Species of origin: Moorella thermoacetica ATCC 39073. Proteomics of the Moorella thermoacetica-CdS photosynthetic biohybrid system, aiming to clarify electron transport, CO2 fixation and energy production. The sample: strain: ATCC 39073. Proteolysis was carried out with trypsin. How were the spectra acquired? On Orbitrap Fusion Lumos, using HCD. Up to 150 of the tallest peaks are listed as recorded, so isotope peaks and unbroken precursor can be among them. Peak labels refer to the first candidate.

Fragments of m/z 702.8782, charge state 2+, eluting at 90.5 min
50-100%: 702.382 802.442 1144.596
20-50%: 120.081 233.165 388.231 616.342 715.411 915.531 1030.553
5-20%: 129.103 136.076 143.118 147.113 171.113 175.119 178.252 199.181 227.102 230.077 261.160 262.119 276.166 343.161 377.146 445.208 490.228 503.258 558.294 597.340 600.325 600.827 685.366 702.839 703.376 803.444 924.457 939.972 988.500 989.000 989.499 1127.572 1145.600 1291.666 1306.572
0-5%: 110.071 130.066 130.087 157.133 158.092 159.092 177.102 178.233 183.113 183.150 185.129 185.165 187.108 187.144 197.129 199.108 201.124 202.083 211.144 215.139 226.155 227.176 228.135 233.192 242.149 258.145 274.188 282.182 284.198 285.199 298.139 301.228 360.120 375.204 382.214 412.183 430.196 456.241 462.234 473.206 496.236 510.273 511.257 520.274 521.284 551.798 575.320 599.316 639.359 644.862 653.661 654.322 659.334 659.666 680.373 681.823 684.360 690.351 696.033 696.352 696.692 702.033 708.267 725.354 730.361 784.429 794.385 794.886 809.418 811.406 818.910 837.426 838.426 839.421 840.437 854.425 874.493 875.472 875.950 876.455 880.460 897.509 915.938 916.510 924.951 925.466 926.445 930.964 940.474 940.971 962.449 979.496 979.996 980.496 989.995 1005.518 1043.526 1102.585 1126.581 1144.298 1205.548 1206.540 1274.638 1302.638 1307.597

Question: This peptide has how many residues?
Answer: Residue count: 12.

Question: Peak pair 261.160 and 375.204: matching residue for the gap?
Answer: Gap 114.044: asparagine (N), residue mass 114.043.

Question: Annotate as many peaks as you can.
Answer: 175.119 y1, 274.188 y2, 388.231 y3, 503.258 y4, 616.342 y5, 715.411 y6, 802.442 y7, 915.531 y8, 1030.553 y9, 1144.596 y10, 1291.666 y11, 261.160 b2, 375.204 b3, 490.228 b4, 690.351 b6, 158.092 y1-NH3, 599.316 y5-NH3, 784.429 y7-H2O, 897.509 y8-H2O, 1126.581 y10-H2O, 1127.572 y10-NH3, 1274.638 y11-NH3, 473.206 b4-NH3, 233.165 a2, 462.234 a4, 183.113 int(LS-H2O), 187.108 int(SV), 201.124 int(LS), 202.083 int(ND-CO), 230.077 int(ND), 262.119 int(FN), 343.161 int(NDL), 377.146 int(FND), 430.196 int(NDLS), 120.081 F immonium, 803.444 y7 M+1, 1145.600 y10 M+1

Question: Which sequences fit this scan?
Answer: {"LFNDLSVLDNVR": "99%"}